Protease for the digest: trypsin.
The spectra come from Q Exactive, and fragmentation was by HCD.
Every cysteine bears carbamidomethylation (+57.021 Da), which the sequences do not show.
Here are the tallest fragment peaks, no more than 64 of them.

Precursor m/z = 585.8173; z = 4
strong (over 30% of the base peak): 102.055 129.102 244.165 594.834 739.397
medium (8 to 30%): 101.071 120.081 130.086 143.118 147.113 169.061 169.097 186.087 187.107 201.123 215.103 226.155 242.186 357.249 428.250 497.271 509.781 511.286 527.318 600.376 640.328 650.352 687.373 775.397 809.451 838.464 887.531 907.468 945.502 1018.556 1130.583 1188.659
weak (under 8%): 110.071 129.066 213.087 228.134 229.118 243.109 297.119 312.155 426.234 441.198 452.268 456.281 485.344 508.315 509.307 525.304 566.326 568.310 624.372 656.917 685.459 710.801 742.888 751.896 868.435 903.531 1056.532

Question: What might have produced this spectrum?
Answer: VDIKAPDVEGQGLDW(diox)SLKIPK
Est. probability: 90%

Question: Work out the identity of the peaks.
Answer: 147.11 y1; 244.17 y2; 357.25 y3; 485.34 y4; 685.46 y6; 903.53 y7; 452.27 y7++; 1018.56 y8; 509.78 y8++; 566.33 y9++; 1188.66 y10; 594.83 y10++; 687.37 y12++; 751.90 y13++; 907.47 y16++; 215.10 b2; 456.28 b4; 527.32 b5; 624.37 b6; 739.40 b7; 838.46 b8; 129.10 y1-H2O; 130.09 y1-NH3; 226.16 y2-H2O; 650.35 y11-NH3++; 742.89 y13-H2O++; 509.31 b5-H2O; 187.11 a2; 169.10 int(AP); 186.09 int(GQ); 201.12 int(SL); 213.09 int(PD); 229.12 int(DI); 242.19 int(IK); 243.11 int(GQG); 312.16 int(PDV); 428.25 int(DIKA); 441.20 int(PDVE); 101.07 Imm-Q; 102.06 Imm-E

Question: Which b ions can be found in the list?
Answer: b2, b4, b5, b6, b7 and b8.

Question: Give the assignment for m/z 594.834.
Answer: m/z 594.834 is labelled y10++, which refers to the last 10 residues (GLDWSLKIPK), charge 2+.

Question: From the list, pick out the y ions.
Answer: y1, y2, y3, y4, y6, y7, y8, y9, y10, y12, y13 and y16.